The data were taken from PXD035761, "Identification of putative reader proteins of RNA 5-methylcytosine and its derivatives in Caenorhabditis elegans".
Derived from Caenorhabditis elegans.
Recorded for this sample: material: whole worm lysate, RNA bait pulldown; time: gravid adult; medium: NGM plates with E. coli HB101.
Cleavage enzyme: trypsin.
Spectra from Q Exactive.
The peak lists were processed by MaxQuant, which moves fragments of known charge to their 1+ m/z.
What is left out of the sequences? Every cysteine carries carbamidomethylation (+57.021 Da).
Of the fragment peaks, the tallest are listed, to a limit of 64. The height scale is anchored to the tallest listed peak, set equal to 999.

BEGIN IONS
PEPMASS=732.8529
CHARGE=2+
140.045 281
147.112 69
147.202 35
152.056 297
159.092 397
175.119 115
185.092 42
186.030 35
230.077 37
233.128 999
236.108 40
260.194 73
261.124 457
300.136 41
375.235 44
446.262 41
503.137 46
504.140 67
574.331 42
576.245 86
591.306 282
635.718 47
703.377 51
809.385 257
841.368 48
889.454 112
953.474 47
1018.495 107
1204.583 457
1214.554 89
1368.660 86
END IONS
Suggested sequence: PYWEWEQWLK
Certainty: firm
Other possibilities: -
PTMs: none
Molecular formula: C74H93N15O17
Calculated mass: 1463.6874 Da
Error: +2.6 ppm
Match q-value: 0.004
Neutral mass: 1463.691 Da
Annotated peaks: 147.112 y(1), 159.092 imm W, 233.128 a(2), 260.194 y(2), 261.124 b(2), 574.331 y(4), 576.245 b(4), 703.377 y(5), 889.454 y(6), 1018.495 y(7), 1204.583 y(8)